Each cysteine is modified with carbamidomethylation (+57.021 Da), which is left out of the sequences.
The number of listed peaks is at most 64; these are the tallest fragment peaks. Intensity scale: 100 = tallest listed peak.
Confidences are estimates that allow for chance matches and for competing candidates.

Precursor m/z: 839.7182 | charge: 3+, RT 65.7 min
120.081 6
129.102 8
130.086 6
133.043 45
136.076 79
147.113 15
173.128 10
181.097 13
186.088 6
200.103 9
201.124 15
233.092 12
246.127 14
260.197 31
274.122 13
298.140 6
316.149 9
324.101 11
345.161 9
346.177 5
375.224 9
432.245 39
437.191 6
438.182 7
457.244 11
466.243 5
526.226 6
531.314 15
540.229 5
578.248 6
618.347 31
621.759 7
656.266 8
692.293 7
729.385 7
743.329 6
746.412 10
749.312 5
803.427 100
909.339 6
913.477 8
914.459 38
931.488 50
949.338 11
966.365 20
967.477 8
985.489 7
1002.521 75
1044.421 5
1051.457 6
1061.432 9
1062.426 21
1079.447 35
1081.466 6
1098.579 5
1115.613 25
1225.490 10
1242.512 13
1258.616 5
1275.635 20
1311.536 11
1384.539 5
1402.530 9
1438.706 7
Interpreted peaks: 147.113 -> y1; 260.197 -> y2; 375.224 -> y3; 432.245 -> y4; 531.314 -> y5; 618.347 -> y6; 746.412 -> y7; 803.427 -> y8; 931.488 -> y9; 466.243 -> y9^2; 1002.521 -> y10; 1115.613 -> y11; 1275.635 -> y12; 1438.706 -> y13; 201.124 -> b2; 316.149 -> b3; 578.248 -> b5; 692.293 -> b6; 749.312 -> b7; 909.339 -> b8; 966.365 -> b9; 1079.447 -> b10; 1242.512 -> b11; 1402.530 -> b12; 129.102 -> y1-18; 130.086 -> y1-17; 729.385 -> y7-17; 913.477 -> y9-18; 914.459 -> y9-17; 457.244 -> y9-18^2; 985.489 -> y10-17; 1098.579 -> y11-17; 1258.616 -> y12-17; 298.140 -> b3-18; 949.338 -> b9-17; 1061.432 -> b10-18; 1062.426 -> b10-17; 1225.490 -> b11-17; 1384.539 -> b12-18; 173.128 -> a2; 1051.457 -> a10; 186.088 -> internal QG; 200.103 -> internal AQ; 246.127 -> internal CL-28; 274.122 -> internal CL; 324.101 -> internal YC; 345.161 -> internal CLA; 120.081 -> imm. F; 133.043 -> imm. C(cam); 136.076 -> imm. Y
ID: VTDFDNGCGLYCLAQGQSVGDLK
Assignment confidence: firm, 99%
PTMs: only the fixed ones; Formula: C106H165N29O38S2; Calculated monoisotopic mass: 2516.1312 Da; Bonds covered: 20 of 22; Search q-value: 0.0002; Source protein: DNA, SC011 (AO090011000266, Q2U0X3); Protein positions: 115-137; Measured neutral mass: 2516.133 Da

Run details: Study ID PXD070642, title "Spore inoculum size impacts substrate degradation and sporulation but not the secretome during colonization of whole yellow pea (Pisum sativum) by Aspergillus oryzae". The study's record names Lathyrus oleraceus and Aspergillus oryzae RIB40. Sample details: material: aqueous extract of colonized pea; time: 7 days; medium: whole yellow pea (solid-state fermentation). Digestion protease: trypsin. Data acquired on Orbitrap Exploris 480.